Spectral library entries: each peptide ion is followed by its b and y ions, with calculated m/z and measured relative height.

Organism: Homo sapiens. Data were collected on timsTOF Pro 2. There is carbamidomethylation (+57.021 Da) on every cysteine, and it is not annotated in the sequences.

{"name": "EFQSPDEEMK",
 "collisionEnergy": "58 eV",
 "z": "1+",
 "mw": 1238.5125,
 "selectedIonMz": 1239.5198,
 "msms": [[278.153, 792, "y2"], [407.196, 758, "y3"], [492.209, 982, "b4"], [536.238, 379, "y4"], [748.318, 930, "y6"], [833.331, 362, "b7"], [835.350, 379, "y7"], [962.374, 465, "b8"], [963.409, 999, "y8"], [1093.414, 172, "b9"]]}

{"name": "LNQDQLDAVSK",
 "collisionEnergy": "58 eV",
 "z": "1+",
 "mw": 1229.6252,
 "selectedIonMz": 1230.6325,
 "msms": [[234.145, 500, "y2"], [356.193, 137, "b3"], [404.250, 637, "y4"], [471.220, 312, "b4"], [519.277, 999, "y5"], [599.278, 450, "b5"], [632.361, 325, "y6"], [712.362, 287, "b6"], [760.420, 524, "y7"], [827.389, 125, "b7"], [875.447, 137, "y8"], [898.427, 724, "b8"], [997.495, 162, "b9"], [1003.505, 300, "y9"], [1084.527, 425, "b10"]]}

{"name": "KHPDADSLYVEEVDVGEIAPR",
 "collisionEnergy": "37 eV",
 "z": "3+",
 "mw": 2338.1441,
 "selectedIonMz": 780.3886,
 "msms": [[266.161, 174, "b2"], [272.172, 200, "y2"], [343.209, 313, "y3"], [363.214, 32, "b3"], [371.216, 125, "y7++"], [376.172, 29, "b7++"], [428.730, 153, "y8++"], [432.714, 168, "b8++"], [456.293, 316, "y4"], [478.241, 130, "b4"], [478.264, 38, "y9++"], [514.246, 327, "b9++"], [549.278, 113, "b5"], [563.780, 431, "b10++"], [585.336, 211, "y5"], [607.307, 171, "y11++"], [628.301, 313, "b11++"], [642.357, 999, "y6"], [656.841, 165, "y12++"], [664.305, 130, "b6"], [692.823, 504, "b12++"], [741.425, 475, "y7"], [742.357, 159, "b13++"], [751.337, 119, "b7"], [799.870, 391, "b14++"], [838.430, 70, "y15++"], [849.404, 136, "b15++"], [856.452, 547, "y8"], [864.421, 356, "b8"], [877.915, 130, "b16++"], [942.437, 70, "b17++"], [955.521, 220, "y9"], [1027.484, 151, "b9"], [1037.502, 96, "y19++"], [1084.563, 101, "y10"], [1126.553, 29, "b10"], [1213.606, 156, "y11"], [1255.595, 64, "b11"], [1312.674, 119, "y12"], [1384.638, 165, "b12"]]}

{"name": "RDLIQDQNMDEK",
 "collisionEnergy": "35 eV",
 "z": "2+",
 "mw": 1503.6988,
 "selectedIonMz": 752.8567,
 "msms": [[391.182, 143, "y3"], [498.303, 999, "b4"], [522.223, 143, "y4"], [626.362, 311, "b5"], [636.266, 661, "y5"], [741.389, 791, "b6"], [764.324, 298, "y6"], [879.351, 130, "y7"], [983.490, 467, "b8"], [1114.531, 753, "b9"]]}

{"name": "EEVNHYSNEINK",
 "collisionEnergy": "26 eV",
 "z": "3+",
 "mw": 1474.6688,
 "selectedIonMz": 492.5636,
 "msms": [[259.092, 509, "b2"], [261.156, 481, "y2"], [358.161, 452, "b3"], [374.240, 311, "y3"], [434.214, 452, "y7++"], [487.204, 556, "b8++"], [502.743, 575, "y8++"], [503.282, 434, "y4"], [551.725, 424, "b9++"], [559.765, 999, "y9++"], [608.267, 122, "b10++"], [609.263, 264, "b5"], [609.299, 952, "y10++"], [617.325, 198, "y5"], [673.820, 547, "y11++"], [704.357, 877, "y6"], [859.358, 264, "b7"], [867.421, 311, "y7"], [1004.480, 509, "y8"]]}

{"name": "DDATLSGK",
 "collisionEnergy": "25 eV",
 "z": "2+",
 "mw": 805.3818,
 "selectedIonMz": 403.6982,
 "msms": [[231.061, 950, "b2"], [291.166, 639, "y3"], [302.098, 917, "b3"], [404.250, 999, "y4"], [505.298, 770, "y5"], [576.335, 344, "y6"], [660.284, 393, "b7"], [691.362, 426, "y7"]]}

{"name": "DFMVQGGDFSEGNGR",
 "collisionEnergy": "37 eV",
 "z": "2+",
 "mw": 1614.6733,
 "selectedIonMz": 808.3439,
 "msms": [[232.140, 197, "y2"], [263.103, 275, "b2"], [346.183, 152, "y3"], [394.143, 999, "b3"], [403.205, 189, "y4"], [493.212, 650, "b4"], [532.247, 182, "y5"], [619.279, 338, "y6"], [621.270, 97, "b5"], [678.292, 156, "b6"], [735.313, 89, "b7"], [766.348, 160, "y7"], [850.340, 78, "b8"], [881.375, 82, "y8"], [938.396, 126, "y9"], [995.418, 204, "y10"], [997.408, 149, "b9"], [1123.476, 227, "y11"], [1222.545, 45, "y12"], [1353.585, 89, "y13"]]}

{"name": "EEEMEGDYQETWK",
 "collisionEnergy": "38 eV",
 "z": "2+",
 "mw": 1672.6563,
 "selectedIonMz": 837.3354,
 "msms": [[259.092, 999, "b2"], [333.192, 325, "y2"], [388.135, 858, "b3"], [434.240, 475, "y3"], [519.176, 400, "b4"], [563.282, 400, "y4"], [648.218, 491, "b5"], [691.341, 291, "y5"], [820.267, 83, "b7"], [854.404, 92, "y6"], [983.330, 425, "b8"], [1026.453, 375, "y8"], [1111.388, 175, "b9"], [1155.495, 216, "y9"]]}

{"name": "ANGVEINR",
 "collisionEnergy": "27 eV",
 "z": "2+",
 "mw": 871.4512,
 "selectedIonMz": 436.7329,
 "msms": [[243.109, 58, "b3"], [289.162, 261, "y2"], [402.246, 309, "y3"], [531.289, 999, "y4"], [630.357, 309, "y5"], [687.378, 424, "y6"], [801.421, 204, "y7"]]}

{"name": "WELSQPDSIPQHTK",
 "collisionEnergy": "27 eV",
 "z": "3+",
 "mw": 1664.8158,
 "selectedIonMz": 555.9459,
 "msms": [[248.160, 203, "y2"], [305.669, 243, "y5++"], [316.129, 61, "b2"], [385.219, 228, "y3"], [405.727, 284, "y7++"], [429.213, 208, "b3"], [511.767, 238, "y9++"], [513.278, 177, "y4"], [516.245, 142, "b4"], [610.331, 999, "y5"], [619.312, 249, "y11++"], [644.304, 122, "b5"], [675.854, 127, "y12++"], [723.415, 249, "y6"], [740.376, 274, "y13++"], [810.447, 299, "y7"], [856.384, 112, "b7"], [925.474, 51, "y8"], [943.416, 147, "b8"], [1022.527, 56, "y9"], [1237.617, 122, "y11"]]}

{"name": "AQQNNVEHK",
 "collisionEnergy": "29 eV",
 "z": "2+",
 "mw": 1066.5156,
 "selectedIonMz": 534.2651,
 "msms": [[200.103, 107, "b2"], [284.172, 390, "y2"], [328.162, 221, "b3"], [413.214, 373, "y3"], [442.204, 87, "b4"], [512.283, 210, "y4"], [556.247, 54, "b5"], [626.326, 233, "y5"], [655.316, 102, "b6"], [740.369, 753, "y6"], [784.358, 43, "b7"], [868.427, 999, "y7"], [921.417, 70, "b8"], [996.486, 38, "y8"]]}